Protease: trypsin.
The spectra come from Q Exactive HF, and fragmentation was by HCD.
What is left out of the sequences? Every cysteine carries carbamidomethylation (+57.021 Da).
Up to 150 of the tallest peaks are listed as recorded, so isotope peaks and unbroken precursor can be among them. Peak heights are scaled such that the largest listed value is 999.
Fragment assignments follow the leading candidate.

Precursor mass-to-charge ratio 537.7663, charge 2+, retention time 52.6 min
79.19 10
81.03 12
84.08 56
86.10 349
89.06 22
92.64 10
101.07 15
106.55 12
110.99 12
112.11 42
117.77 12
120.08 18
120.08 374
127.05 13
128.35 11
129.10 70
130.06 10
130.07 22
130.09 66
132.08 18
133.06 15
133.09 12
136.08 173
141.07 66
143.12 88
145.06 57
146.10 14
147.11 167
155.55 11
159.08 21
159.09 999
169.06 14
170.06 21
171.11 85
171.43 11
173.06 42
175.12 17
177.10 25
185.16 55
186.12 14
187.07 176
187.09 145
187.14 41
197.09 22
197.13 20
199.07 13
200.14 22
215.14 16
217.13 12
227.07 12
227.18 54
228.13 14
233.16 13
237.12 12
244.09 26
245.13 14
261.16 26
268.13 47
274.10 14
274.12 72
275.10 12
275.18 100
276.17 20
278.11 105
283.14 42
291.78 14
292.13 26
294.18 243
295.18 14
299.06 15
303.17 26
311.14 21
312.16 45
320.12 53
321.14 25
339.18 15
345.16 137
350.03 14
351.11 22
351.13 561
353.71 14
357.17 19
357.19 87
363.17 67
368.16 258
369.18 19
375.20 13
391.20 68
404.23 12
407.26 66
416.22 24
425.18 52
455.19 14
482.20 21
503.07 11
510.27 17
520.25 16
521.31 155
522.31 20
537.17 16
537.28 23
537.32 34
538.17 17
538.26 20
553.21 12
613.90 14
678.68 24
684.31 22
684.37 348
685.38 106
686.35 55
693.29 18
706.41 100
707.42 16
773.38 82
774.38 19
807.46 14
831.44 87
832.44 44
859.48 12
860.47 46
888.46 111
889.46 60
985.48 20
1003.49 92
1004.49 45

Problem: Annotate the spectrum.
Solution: 147.11 (y1), 294.18 (y2), 407.26 (y3), 521.31 (y4), 261.16 (y4 2+), 684.37 (y5), 831.44 (y6), 416.22 (y6 2+), 888.46 (y7), 1003.49 (y8), 187.07 (b2), 244.09 (b3), 129.10 (y1-H2O), 130.09 (y1-NH3), 276.17 (y2-H2O), 169.06 (b2-H2O), 227.07 (b3-NH3), 159.08 (a2), 320.12 (N(deam)GF internal), 368.16 (GFY internal), 375.20 (NIF internal), 391.20 (YNI internal), 425.18 (FYN internal), 482.20 (GFYN internal), 538.26 (FYNI internal), 84.08 (imm(K-NH3)), 86.10 (imm(L/I)), 120.08 (imm(F)), 136.08 (imm(Y)), 295.18 (y2 M+1), 522.31 (y4 M+1), 685.38 (y5 M+1), 832.44 (y6 M+1), 889.46 (y7 M+1), 1004.49 (y8 M+1)

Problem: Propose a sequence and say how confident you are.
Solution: AN(deam)GFYNIFK
Confidence in the match: near certain, 99%

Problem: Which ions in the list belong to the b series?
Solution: b2 and b3.

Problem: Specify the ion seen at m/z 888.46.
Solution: You are looking at y7 at m/z 888.46, which corresponds to the last 7 residues (GFYNIFK), charge 1+.

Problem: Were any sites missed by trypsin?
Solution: No site was missed.

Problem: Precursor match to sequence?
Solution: From the calculated m/z, 537.7664, an error of -0.1 ppm follows.